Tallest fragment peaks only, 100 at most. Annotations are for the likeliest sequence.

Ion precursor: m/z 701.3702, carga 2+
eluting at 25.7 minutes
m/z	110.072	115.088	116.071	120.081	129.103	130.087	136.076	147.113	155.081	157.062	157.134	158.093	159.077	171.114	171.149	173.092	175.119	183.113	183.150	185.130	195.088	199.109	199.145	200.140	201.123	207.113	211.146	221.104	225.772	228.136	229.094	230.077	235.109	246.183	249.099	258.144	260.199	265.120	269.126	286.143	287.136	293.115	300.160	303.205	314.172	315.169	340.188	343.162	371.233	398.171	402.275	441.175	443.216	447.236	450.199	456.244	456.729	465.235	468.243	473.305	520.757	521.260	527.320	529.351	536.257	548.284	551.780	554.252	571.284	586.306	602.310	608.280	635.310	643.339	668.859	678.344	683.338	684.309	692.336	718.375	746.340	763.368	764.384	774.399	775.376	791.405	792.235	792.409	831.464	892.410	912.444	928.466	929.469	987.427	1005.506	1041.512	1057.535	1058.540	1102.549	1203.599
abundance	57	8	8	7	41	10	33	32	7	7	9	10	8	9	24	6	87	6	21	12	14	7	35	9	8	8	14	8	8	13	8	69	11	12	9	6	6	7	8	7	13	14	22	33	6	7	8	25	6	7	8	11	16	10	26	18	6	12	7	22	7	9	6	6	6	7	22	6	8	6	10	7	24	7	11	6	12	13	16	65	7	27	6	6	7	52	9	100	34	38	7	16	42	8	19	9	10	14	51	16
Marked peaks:
y1-NH3	158.093
a2	171.149
y1	175.119
b2	199.145
internal PLE	340.188
y5	447.236
internal PLEQ	468.243
y6	548.284
y11++	551.780
y12++	602.310
y7	635.310
y8-NH3	746.340
y8	763.368
y9	892.410
y10	1005.506
y11	1102.549
y12	1203.599
Rank 1: VVTPLEQSTGGGTR
Estimated probability: 99%
Modified residues: none
Theoretical neutral mass: 1400.7260 Da
Share of listed intensity explained: 24%
Bonds covered: 9 of 13
Precursor neutral mass: 1400.726 Da
Residues the ladder does not order: G10-T13

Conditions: The proteins had been digested by trypsin. Acquired with HCD fragmentation.